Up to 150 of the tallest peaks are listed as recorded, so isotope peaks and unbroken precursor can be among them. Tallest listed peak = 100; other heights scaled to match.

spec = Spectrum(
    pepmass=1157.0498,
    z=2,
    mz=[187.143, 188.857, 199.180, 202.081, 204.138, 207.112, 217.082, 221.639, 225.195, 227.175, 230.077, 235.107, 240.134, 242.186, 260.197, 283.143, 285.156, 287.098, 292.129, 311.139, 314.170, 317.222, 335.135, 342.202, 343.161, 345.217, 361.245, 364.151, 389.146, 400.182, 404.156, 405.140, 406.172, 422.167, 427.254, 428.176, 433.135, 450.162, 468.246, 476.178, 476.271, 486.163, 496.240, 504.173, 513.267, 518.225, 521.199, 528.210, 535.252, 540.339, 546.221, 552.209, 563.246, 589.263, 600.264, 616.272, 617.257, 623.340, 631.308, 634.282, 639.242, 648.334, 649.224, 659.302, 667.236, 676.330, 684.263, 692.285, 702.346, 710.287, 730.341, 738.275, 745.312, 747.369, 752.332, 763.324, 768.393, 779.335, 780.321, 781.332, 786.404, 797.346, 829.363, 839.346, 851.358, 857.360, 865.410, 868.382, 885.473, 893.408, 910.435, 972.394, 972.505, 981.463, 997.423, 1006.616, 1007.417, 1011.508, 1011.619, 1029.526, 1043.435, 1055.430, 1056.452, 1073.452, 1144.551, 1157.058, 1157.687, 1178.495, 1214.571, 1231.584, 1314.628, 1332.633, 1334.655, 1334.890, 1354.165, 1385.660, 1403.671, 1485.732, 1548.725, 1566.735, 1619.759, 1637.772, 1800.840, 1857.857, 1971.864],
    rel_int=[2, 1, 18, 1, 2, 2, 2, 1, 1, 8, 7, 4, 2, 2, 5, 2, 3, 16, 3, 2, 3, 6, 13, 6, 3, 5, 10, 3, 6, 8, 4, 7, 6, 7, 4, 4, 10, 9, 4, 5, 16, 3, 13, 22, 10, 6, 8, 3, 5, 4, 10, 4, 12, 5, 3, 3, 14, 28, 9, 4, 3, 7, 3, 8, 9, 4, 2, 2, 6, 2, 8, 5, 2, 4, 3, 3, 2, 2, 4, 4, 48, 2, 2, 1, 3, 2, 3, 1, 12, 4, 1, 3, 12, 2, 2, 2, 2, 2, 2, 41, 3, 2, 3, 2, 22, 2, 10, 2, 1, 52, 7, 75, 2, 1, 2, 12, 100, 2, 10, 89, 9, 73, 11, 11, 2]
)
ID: IIDNGYAYATSDGSVYFDTLK (99%)
Modified residues: none
Formula: C105H153N23O36
Matched intensity: 73%
Cleavages seen: 18 of 20
From protein: Cysteine--tRNA ligase (YNL247W, P53852)
Protein positions: 277-297
Order not fixed by the main ion series: L20-K21
Peak annotations: 260.197 y2 | 361.245 y3 | 476.271 y4 | 623.340 y5 | 786.404 y6 | 885.473 y7 | 972.505 y8 | 1029.526 y9 | 1144.551 y10 | 1231.584 y11 | 1332.633 y12 | 1403.671 y13 | 1566.735 y14 | 1637.772 y15 | 1800.840 y16 | 1857.857 y17 | 227.175 b2 | 342.202 b3 | 513.267 b5 | 676.330 b6 | 747.369 b7 | 910.435 b8 | 981.463 b9 | 242.186 y2-H2O | 768.393 y6-H2O | 1011.508 y9-H2O | 1314.628 y12-H2O | 1385.660 y13-H2O | 1548.725 y14-H2O | 1619.759 y15-H2O | 496.240 b5-NH3 | 659.302 b6-NH3 | 730.341 b7-NH3 | 893.408 b8-NH3 | 199.180 a2 | 648.334 a6 | 1157.058 precursor 2+ | 202.081 int. DN-CO | 207.112 int. YA-CO | 217.082 int. DT | 230.077 int. DN | 235.107 int. YA | 283.143 int. YF-CO | 287.098 int. DNG | 292.129 int. GYA | 311.139 int. YF | 335.135 int. NGY | 343.161 int. IDN | 364.151 int. FDT | 400.182 int. IDNG | 406.172 int. NGYA | 450.162 int. DNGY

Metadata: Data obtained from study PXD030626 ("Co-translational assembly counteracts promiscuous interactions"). The sample derives from Saccharomyces cerevisiae. Conditions of this sample: material: affinity pull-down eluate. The digestion used trypsin. Spectra were acquired on Orbitrap Fusion Lumos. Fragment m/z values are singly charged equivalents where a charge could be assigned, and as recorded otherwise.